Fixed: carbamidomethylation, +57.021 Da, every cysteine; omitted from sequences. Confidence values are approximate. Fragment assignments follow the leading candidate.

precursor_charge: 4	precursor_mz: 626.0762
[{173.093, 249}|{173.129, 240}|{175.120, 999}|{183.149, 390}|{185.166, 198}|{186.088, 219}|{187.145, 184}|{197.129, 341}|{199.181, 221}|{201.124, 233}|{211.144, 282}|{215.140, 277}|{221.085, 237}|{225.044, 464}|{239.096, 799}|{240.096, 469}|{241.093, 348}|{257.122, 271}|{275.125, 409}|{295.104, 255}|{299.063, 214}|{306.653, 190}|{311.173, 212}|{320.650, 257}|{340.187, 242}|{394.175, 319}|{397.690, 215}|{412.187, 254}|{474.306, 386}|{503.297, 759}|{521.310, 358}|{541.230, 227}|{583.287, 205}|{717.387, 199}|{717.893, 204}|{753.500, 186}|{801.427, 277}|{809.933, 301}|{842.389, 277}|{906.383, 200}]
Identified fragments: y_1 at 175.120, y_4 at 474.306, y_8 2+ at 503.297, y_12 2+ at 717.387, y_14 2+ at 809.933, b_2 at 275.125, b_3 at 412.187, b_4 at 541.230, b_5 2+ at 320.650, y_14-NH3 2+ at 801.427, b_3-H2O at 394.175, b_7-H2O 2+ at 397.690, y_12 2+ isotope at 717.893
Sequence: HHHEVATAGQAEIDIRFDSLVR, strong
Modifications: none
Chemical formula: C108H169N35O34
Calculated monoisotopic mass: 2500.2571 Da
Error: +7.4 ppm
Intensity explained: 38%
Backbone bonds with an ion: 9 of 21
Order taken from the database: A6-A8, G9-Q10, A11-D14, I15-D18, S19-V21

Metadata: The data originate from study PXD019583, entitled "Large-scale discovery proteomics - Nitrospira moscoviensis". Taxon: Nitrospira moscoviensis. Experimental condition: strain: M-1; genome: NZ_CP011801.1; material: cells; medium: NOB mineral salts medium with nitrite; setting: membrane bioreactor, steady state; extract: membrane protein fraction (DDM solubilised). The digestion used trypsin. These spectra were measured on Q Exactive.